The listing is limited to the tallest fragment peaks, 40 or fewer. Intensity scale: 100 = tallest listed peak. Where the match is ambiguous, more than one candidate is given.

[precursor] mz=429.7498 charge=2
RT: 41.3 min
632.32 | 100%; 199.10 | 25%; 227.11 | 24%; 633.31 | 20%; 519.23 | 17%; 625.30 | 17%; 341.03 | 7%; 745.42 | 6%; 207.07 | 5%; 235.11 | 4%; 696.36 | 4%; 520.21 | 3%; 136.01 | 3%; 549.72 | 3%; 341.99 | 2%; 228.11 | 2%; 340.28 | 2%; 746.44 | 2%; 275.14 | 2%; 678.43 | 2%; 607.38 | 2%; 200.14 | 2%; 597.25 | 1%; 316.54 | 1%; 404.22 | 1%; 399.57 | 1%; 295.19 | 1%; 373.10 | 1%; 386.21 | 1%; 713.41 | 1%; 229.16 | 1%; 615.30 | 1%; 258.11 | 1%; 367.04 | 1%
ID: LLIDEQK, high, 99%
Modifications: none; Chemical formula: C38H67N9O13; Monoisotopic mass: 857.4858 Da; Error: -0.9 ppm; Cleavages seen: 5 of 6; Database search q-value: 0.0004; Species: Mesomycoplasma hyopneumoniae; Precursor neutral mass: 857.485 Da; Order taken from the database: Q6-K7
Peak annotations: [(632.32, "y5"), (199.10, "a2"), (227.11, "b2"), (633.31, "y5 13C"), (519.23, "y4"), (745.42, "y6"), (520.21, "y4 13C"), (340.28, "b3"), (746.44, "y6 13C"), (275.14, "y2"), (404.22, "y3")]

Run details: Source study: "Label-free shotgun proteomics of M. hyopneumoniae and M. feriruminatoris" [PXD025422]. Species listed for the study: Mesomycoplasma hyopneumoniae 232 and Mycoplasma feriruminatoris. The sample: strain: 232; material: cells; medium: Hayflick medium without glucose with 0.5% sodium pyruvate; time: 48 h growth. The proteins had been digested by trypsin. Which instrument and fragmentation? LTQ Orbitrap Velos and CID. Fragment masses are of low resolution, good to about 0.5 m/z.